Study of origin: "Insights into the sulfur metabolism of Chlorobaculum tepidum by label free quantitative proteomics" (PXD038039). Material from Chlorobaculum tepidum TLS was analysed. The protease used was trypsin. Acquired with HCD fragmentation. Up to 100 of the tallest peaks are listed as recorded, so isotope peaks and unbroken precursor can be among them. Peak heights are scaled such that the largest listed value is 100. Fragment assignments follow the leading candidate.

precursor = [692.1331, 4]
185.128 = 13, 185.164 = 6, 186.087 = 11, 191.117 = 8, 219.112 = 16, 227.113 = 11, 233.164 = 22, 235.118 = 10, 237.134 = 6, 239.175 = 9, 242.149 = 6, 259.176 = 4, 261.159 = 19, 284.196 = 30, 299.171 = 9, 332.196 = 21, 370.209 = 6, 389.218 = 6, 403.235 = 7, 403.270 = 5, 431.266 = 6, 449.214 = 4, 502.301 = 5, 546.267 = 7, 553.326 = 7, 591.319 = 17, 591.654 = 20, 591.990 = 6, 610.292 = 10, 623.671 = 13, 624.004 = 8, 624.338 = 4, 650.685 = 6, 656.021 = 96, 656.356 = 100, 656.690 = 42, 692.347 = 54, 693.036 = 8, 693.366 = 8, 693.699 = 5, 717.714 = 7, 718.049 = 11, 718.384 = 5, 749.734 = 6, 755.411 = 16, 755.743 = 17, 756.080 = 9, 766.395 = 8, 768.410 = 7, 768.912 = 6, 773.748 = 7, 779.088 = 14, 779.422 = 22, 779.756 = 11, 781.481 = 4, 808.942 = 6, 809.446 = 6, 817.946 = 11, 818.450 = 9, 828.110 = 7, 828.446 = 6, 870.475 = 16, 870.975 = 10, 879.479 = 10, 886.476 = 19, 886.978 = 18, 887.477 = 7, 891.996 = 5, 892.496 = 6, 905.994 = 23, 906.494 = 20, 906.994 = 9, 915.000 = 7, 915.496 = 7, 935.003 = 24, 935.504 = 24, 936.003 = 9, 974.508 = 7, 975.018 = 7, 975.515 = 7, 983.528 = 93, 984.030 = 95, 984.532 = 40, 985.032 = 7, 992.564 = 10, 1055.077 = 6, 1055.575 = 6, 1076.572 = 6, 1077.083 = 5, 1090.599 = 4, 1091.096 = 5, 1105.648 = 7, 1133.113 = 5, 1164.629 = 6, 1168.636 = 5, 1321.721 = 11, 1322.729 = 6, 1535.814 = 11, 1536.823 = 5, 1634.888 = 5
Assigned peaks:
227.113 y2
610.292 y6
766.395 y7
879.479 y8
992.564 y9
1105.648 y10
553.326 y10^2+
1321.721 y12
1535.814 y14
768.410 y14^2+
1634.888 y15
817.946 y15^2+
886.476 y16^2+
591.319 y16^3+
935.003 y17^2+
623.671 y17^3+
983.528 y18^2+
656.021 y18^3+
717.714 y20^3+
755.411 y21^3+
779.088 y22^3+
828.110 y23^3+
284.196 b3
431.266 b4
502.301 b5
808.942 y15-H2O^2+
403.270 a4
185.128 internal AL
186.087 internal GQ
191.117 internal FA-CO
219.112 internal FA
233.164 internal LF-CO
235.118 internal PH
237.134 internal HV
242.149 internal ALG
261.159 internal LF
299.171 internal LGQ
332.196 internal LFA
370.209 internal ALGQ
389.218 internal FALG
449.214 internal PHVD
546.267 internal PPHVD
591.654 y16^3+ iso1
591.990 y16^3+ iso2
624.004 y17^3+ iso1
624.338 y17^3+ iso2
656.356 y18^3+ iso1
656.690 y18^3+ iso2
718.049 y20^3+ iso1
718.384 y20^3+ iso2
755.743 y21^3+ iso1
756.080 y21^3+ iso2
768.912 y14^2+ iso1
779.422 y22^3+ iso1
779.756 y22^3+ iso2
809.446 y15-H2O^2+ iso1
818.450 y15^2+ iso1
828.446 y23^3+ iso1
886.978 y16^2+ iso1
887.477 y16^2+ iso2
935.504 y17^2+ iso1
936.003 y17^2+ iso2
984.030 y18^2+ iso1
984.532 y18^2+ iso2
985.032 y18^2+ iso3
1322.729 y12 iso1
1536.823 y14 iso1
Assignment: AVLFALGQPPHVDVSEIIIRPTGQAH
How sure: confident
Calculated monoisotopic mass: 2764.5024 Da; Error: +0.3 ppm; Matched intensity: 79%; Backbone bonds with an ion: 16 of 25; From protein: Oxidoreductase, short-chain dehydrogenase/reductase family (CT1308, Q8KCV2); Position in protein: 211-236; Observed mass: 2764.503 Da